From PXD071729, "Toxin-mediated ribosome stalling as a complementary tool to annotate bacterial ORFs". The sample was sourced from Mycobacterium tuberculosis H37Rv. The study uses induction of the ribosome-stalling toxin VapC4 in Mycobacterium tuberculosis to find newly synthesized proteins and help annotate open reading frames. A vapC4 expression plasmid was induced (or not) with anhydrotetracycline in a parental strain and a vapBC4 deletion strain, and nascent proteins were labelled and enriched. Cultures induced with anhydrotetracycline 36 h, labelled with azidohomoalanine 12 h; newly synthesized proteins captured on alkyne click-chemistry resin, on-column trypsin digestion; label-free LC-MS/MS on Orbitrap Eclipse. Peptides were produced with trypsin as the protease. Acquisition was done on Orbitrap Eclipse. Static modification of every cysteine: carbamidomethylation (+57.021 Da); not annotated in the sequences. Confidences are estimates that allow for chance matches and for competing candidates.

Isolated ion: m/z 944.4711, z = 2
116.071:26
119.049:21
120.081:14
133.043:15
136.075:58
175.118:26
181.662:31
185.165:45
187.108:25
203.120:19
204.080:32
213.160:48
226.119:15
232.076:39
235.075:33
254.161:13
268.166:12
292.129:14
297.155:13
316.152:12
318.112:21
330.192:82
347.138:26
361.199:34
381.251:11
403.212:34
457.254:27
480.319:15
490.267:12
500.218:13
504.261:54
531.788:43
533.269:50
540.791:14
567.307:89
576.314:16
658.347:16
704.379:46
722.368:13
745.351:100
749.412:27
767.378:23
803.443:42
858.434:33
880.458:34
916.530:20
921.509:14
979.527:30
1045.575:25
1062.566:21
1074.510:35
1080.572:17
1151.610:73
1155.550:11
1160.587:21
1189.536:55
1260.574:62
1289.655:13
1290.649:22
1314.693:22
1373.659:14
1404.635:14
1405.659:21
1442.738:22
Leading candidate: MVGPDPGLLVTAYAGVCAP (prob. 99%)
Mods: only the fixed ones
Elemental formula: C84H134N20O25S2
Theoretical neutral mass: 1886.9270 Da
Mass error: +0.3 ppm
Matched intensity: 25%
Measured neutral mass: 1886.928 Da
Order taken from the database: M1-D5, P6-L8, A14-G15
Matched peaks:
116.071:26 [y1+]
119.049:21 [none]
120.081:14 [none]
133.043:15 [imm C(cam)]
136.075:58 [imm Y]
175.118:26 [none]
181.662:31 [none]
185.165:45 [none]
187.108:25 [y2+]
203.120:19 [a2+]
204.080:32 [none]
213.160:48 [none]
226.119:15 [none]
232.076:39 [none]
235.075:33 [none]
254.161:13 [none]
268.166:12 [int PGL]
292.129:14 [int YAG]
297.155:13 [none]
316.152:12 [none]
318.112:21 [none]
330.192:82 [none]
347.138:26 [y3+]
361.199:34 [none]
381.251:11 [int PGLL]
403.212:34 [none]
457.254:27 [none]
480.319:15 [int PGLLV]
490.267:12 [none]
500.218:13 [b5+]
504.261:54 [none]
531.788:43 [none]
533.269:50 [none]
540.791:14 [none]
567.307:89 [none]
576.314:16 [none]
658.347:16 [none]
704.379:46 [none]
722.368:13 [none]
745.351:100 [none]
749.412:27 [none]
767.378:23 [b8+]
803.443:42 [none]
858.434:33 [none]
880.458:34 [b9+]
916.530:20 [none]
921.509:14 [none]
979.527:30 [b10+]
1045.575:25 [none]
1062.566:21 [b11-H2O+]
1074.510:35 [none]
1080.572:17 [b11+]
1151.610:73 [b12+]
1155.550:11 [none]
1160.587:21 [none]
1189.536:55 [none]
1260.574:62 [none]
1289.655:13 [none]
1290.649:22 [none]
1314.693:22 [b13+]
1373.659:14 [none]
1404.635:14 [none]
1405.659:21 [none]
1442.738:22 [b15+]
Likely co-fragmented peptide: LVVSDLADSELPDGSVDR [z=2] - y1+ 175.118, b2+ 213.160, y5+ 533.269, y7+ 745.351, y8+ 858.434, y10+ 1074.510, y11+ 1189.536, y12+ 1260.574, y13+ 1373.659